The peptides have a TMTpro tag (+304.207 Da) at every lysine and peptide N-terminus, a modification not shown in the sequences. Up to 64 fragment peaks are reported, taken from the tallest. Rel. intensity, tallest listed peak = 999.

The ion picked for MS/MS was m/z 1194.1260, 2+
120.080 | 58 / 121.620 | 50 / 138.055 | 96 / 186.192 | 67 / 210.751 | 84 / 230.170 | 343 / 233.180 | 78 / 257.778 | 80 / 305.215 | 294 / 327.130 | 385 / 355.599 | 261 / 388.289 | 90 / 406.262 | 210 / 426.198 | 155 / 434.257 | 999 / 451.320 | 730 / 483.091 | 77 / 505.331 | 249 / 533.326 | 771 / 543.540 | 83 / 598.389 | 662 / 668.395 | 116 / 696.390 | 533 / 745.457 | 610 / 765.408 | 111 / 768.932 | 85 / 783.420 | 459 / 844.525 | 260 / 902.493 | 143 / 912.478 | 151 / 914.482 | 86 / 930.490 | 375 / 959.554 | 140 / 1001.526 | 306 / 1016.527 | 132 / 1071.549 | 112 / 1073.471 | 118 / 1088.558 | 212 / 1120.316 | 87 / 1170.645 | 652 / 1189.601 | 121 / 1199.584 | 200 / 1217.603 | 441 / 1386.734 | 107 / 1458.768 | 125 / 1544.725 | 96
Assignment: EVYSFASEPNDVFFK (0.99)
Formula: C100[13C]14H165N19[15N]4O32
Theoretical neutral mass: 2386.2342 Da
Precursor error: +1.4 ppm
Bonds covered: 13 of 14
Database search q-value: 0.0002
Protein match: Collagen alpha-3(VI) chain (Col6a3, E9PWQ3)
Protein positions: 2779-2793
Organism: Mus musculus
Neutral mass: 2386.237 Da
Peak annotations: 120.080 immonium F | 305.215 whole tag | 327.130 int PND | 406.262 a1 | 426.198 int PNDV | 434.257 b1 | 451.320 y1 | 505.331 a2 | 533.326 b2 | 598.389 y2 | 668.395 a3 | 696.390 b3 | 745.457 y3 | 765.408 b4-H2O | 783.420 b4 | 844.525 y4 | 902.493 a5 | 912.478 b5-H2O | 930.490 b5 | 959.554 y5 | 1001.526 b6 | 1088.558 b7 | 1170.645 y7 | 1189.601 a8 | 1199.584 b8-H2O | 1217.603 b8 | 1386.734 y9

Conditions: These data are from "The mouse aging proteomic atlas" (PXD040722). Source species: Mus musculus. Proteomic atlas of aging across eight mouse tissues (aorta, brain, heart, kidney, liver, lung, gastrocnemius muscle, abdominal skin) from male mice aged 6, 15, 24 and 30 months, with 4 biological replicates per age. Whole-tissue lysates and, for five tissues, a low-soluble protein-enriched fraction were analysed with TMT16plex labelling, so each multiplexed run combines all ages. The sample: strain: C57BL/6J; genotype: wild type; mixed in run: ages 6, 15, 24 and 30 months. Digestion enzyme: trypsin. Instrument for these spectra: Orbitrap Fusion Lumos.